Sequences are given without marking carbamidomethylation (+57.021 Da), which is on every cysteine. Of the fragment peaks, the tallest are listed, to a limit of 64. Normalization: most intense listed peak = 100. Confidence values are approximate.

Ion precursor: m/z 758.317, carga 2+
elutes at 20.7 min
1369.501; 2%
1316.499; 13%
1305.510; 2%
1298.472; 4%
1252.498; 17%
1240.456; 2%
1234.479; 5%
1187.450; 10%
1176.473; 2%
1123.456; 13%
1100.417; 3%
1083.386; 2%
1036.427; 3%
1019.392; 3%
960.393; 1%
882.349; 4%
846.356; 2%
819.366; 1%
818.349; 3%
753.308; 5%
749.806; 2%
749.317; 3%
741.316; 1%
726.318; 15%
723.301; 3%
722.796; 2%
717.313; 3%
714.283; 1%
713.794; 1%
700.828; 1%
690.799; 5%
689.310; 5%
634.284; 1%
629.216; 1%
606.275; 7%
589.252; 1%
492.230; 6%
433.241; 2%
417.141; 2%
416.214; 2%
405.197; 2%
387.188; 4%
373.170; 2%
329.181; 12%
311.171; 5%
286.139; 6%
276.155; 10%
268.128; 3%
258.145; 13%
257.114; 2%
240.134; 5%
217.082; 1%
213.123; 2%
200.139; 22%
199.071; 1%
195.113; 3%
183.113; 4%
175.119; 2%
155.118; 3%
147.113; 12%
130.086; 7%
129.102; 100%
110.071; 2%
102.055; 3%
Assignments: y1 +K 147.113, y2 +E 276.155, y3 +E 405.197, y4 +S 492.230, y5 +N 606.275, y6 +M(ox) 753.308, y7 +E 882.349, y8 +W(diox) 1100.417, y9 +S 1187.450, y10 +E 1316.499, y11++ +K 722.796, b2 +AK 200.139, b3 +E 329.181, b4 +S 416.214, b5 +W(diox) 634.284, y1-H2O 129.102, y1-NH3 130.086, y2-H2O 258.145, y3-H2O 387.188, y5-NH3 589.252, y6-CH4SO 689.310, y7-CH4SO 818.349, y8-CH4SO 1036.427, y8-NH3 1083.386, y9-CH4SO 1123.456, y10-CH4SO 1252.498, y10-H2O 1298.472, y11-CH4SO++ 690.799, y11-H2O++ 713.794, y11-NH3++ 714.283, b2-NH3 183.113, b3-H2O 311.171, b10-CH4SO 1176.473, prec-CH4SO++ 726.318, prec-H2O++ 749.317, prec-NH3++ 749.806, int(ES-H2O) 199.071, int(ES) 217.082, immonium E 102.055, y11++ M+1 723.301
Proposed peptide: AKESW(diox)EM(ox)NSEEK (confidence 0.90)
Mods: dioxidation on W5 and oxidation on M7
Calculated monoisotopic mass: 1514.6195 Da
Matched intensity: 85%
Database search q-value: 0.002
From protein: Peptidyl-prolyl cis-trans isomerase FKBP4 (FKBP4, Q02790)
Protein positions: 255-266
Taxon: Homo sapiens
Measured neutral mass: 1514.619 Da
Order taken from the database: none

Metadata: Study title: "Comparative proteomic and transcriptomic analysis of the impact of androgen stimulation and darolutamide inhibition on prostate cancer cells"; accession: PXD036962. The sample originates from Homo sapiens. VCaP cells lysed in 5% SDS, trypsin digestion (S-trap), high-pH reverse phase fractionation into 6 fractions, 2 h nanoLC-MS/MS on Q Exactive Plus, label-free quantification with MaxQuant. Experimental condition: strain: VCaP; material: prostate cancer cell line. Proteolysis: trypsin. Acquired on Q Exactive Plus with HCD.